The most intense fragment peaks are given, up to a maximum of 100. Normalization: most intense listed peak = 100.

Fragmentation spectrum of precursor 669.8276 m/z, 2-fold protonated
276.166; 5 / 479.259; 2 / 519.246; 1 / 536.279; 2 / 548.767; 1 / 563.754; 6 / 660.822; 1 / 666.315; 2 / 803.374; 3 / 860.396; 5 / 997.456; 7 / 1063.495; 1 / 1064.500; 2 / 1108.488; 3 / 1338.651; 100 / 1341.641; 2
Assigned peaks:
mz,ion
276.166,y2
519.246,y4
666.315,y5
803.374,y6
860.396,y7
997.456,y8
563.754,y9++
479.259,b4
536.279,b5
1063.495,b9
1108.488,y9-H2O
660.822,p-H2O++
1338.651,p
Putative IDs:
#1 LVEHGHFQDTR 99%
PTMs: none; Elemental formula: C58H87N19O18; Calculated mass: 1337.6476 Da; Matched intensity: 96%; Bond coverage: 7 of 10; Protein match: Ferric uptake regulator, Fur family (Amuc_0486, B2UNV4); Residues: 93-103; Organism: Akkermansia muciniphila; Precursor neutral mass: 1337.641 Da; Residues whose order the peaks leave open: L1-V2, Q8-D9, T10-R11

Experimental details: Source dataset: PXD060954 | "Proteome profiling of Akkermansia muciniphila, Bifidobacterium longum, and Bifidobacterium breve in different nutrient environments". The biological material was derived from Akkermansia muciniphila ATCC BAA-835. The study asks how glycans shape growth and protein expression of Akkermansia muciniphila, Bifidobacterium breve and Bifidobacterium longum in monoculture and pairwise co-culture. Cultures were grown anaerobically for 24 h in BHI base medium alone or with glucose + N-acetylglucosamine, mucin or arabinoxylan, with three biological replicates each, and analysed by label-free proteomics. Experimental condition: strain: ATCC BAA-835; treatment: monoculture; medium: BHI base medium; material: cell pellet; time: 24 h. The protease here was trypsin. Which instrument? timsTOF Pro.